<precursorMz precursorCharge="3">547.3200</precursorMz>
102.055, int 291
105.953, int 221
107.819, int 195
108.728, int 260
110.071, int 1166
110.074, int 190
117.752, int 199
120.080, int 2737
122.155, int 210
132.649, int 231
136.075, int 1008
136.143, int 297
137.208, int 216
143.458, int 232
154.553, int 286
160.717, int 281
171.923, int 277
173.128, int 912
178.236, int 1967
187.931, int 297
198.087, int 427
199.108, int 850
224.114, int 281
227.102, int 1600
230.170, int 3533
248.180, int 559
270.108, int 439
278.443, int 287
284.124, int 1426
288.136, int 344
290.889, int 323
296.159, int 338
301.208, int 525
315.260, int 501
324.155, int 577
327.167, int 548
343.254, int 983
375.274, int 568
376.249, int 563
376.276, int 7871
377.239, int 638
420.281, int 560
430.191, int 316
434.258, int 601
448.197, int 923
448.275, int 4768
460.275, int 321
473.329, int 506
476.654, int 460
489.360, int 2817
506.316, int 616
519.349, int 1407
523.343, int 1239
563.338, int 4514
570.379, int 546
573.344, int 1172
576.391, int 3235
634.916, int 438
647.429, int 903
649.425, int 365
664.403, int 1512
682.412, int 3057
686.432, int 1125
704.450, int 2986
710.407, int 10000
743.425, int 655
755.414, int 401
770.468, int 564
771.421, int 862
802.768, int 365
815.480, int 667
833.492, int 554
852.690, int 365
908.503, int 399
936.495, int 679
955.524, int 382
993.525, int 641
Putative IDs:
- [TMT6plex]-LYGFPEGASLK[TMT6plex], 99%
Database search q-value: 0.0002 | Protein: phytanoyl-CoA dioxygenase (PHYH, A0ABI7XLN2) | Taxon: Felis catus
Fragment assignments:
imm E: 102.06
imm F: 120.08
imm Y: 136.08
internal-PE-CO: 199.11
internal-PE: 227.10
whole tag: 230.17
internal-PEG: 284.12
a1: 315.26
b1: 343.25
y1: 376.28
y2: 489.36
b2: 506.32
b3: 563.34
y3: 576.39
y4: 647.43
a4: 682.41
y5: 704.45
b4: 710.41
y6-H2O: 815.48
y6: 833.49
a6: 908.50
b6: 936.50
b7: 993.53

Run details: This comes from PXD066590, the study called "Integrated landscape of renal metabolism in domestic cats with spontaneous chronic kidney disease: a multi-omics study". Species of origin: Felis catus. Sample details: material: kidney medulla. Cleaved with trypsin. Recorded on Orbitrap Fusion Lumos.